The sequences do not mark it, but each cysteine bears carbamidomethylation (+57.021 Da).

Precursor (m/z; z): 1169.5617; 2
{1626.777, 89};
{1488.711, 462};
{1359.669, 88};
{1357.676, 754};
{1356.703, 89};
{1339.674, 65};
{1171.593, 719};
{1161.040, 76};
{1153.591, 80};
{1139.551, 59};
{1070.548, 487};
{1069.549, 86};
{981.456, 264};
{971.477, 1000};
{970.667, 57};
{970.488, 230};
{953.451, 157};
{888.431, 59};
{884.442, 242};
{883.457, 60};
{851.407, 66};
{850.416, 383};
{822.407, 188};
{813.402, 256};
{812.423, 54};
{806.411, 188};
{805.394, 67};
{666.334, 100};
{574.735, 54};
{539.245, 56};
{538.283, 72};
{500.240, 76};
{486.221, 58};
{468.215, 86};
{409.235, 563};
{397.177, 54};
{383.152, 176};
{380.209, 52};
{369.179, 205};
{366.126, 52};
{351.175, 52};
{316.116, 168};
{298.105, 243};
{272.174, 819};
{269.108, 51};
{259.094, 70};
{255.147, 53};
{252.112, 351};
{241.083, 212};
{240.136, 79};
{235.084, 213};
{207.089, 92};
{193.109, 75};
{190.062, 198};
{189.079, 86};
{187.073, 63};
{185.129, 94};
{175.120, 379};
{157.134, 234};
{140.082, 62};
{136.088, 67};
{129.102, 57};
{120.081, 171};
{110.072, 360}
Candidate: AIEEGVNHMWTVSAFQQ[Deamidated]HPR
Assignment confidence: high, 90%
Close rivals: AIEEGVNHMWTVSAFQ[Deamidated]QHPR (very low, 10%)
These differ only in where the modification sits.
Elemental formula: C103H152N30O31S; Calculated mass: 2337.0960 Da; Error: +5.5 ppm; Matched intensity: 74%; Measured neutral mass: 2337.109 Da
Annotated peaks for the first candidate: {"y(1)": 175.120, "y(2)": 272.174, "y(3)": 409.235, "y(4)": 538.283, "y(5)": 666.334, "y(6)": 813.402, "y(7)": 884.442, "y(8)": 971.477, "y(9)": 1070.548, "y(10)": 1171.593, "y(11)": 1357.676, "y(12)": 1488.711, "b(2)": 185.129, "b(5)": 500.240, "b(8)": 850.416, "b(9)": 981.456, "y(2)-NH3": 255.147, "y(10)-H2O": 1153.591, "y(11)-H2O": 1339.674, "a(2)": 157.134, "p-NH3++": 1161.040, "internal-EG": 187.073, "internal-EE-H2O": 241.083, "internal-NH": 252.112, "internal-EE": 259.094, "internal-HM": 269.108, "internal-EEG-H2O": 298.105, "internal-EEG": 316.116, "internal-NHM": 383.152, "immonium H": 110.072, "immonium F": 120.081}

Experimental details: The sample comes from Homo sapiens. Proteolysis: trypsin. Fragmentation method: HCD.